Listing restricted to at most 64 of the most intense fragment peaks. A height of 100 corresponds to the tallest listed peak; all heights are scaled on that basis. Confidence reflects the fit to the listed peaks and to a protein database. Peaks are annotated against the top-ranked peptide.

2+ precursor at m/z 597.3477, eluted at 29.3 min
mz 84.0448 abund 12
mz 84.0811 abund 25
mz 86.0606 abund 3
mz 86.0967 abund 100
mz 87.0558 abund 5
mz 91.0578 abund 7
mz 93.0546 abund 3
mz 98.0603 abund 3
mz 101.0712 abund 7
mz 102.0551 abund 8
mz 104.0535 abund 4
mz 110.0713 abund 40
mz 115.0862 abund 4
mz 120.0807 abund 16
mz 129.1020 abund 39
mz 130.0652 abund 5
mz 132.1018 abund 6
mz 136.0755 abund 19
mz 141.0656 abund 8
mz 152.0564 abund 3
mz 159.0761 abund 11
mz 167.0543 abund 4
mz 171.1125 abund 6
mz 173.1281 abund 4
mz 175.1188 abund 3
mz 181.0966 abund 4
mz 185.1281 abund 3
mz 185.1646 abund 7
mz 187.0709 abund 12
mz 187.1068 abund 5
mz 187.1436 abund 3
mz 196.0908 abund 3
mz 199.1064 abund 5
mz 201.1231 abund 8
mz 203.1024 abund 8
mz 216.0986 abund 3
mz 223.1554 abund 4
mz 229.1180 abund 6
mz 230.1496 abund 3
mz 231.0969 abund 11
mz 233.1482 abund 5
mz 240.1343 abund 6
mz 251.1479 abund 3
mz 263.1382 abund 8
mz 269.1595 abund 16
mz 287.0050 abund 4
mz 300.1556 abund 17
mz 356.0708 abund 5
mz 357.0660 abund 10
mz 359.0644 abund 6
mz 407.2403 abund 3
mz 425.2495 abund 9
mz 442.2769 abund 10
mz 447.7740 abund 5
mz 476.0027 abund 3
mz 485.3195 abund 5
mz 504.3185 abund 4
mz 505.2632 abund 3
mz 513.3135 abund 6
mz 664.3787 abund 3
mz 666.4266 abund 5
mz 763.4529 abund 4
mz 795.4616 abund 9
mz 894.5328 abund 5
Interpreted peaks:
132.10,y1 +L
269.16,y2 +H
425.25,y4 +GV
666.43,y6 +KI
795.46,y7 +E
894.53,y8 +V
447.77,y8 2+
504.32,y9 2+ +I
187.07,b2 +GE
300.16,b3 +I
251.15,y2-H2O
407.24,y4-H2O
159.08,a2
171.11,internal IG
201.12,internal VE-CO
229.12,internal VE
84.04,imm. E-H2O
84.08,imm. K-NH3
86.10,imm. L/I
102.06,imm. E
110.07,imm. H
Proposed sequence: GEIVEKIGVHL, probability 99%
Modifications: none; Molecular formula: C54H92N14O16; Calculated mass: 1192.6816 Da; Precursor error: -0.6 ppm; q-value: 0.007; Protein match: DNA-directed RNA polymerase III subunit RPC3 (POLR3C, Q9BUI4); Location: 18-28; Taxon: Homo sapiens; Precursor neutral mass: 1192.681 Da

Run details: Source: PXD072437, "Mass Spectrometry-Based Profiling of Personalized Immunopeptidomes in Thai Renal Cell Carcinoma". Sample: Homo sapiens. The sample: material: kidney tumour tissue; clinical group: renal cell carcinoma; extract: HLA class I immunopeptides (W6/32 immunoprecipitation); fraction: 4. Enzyme: none (no digestion step). Data acquired on Q Exactive HF.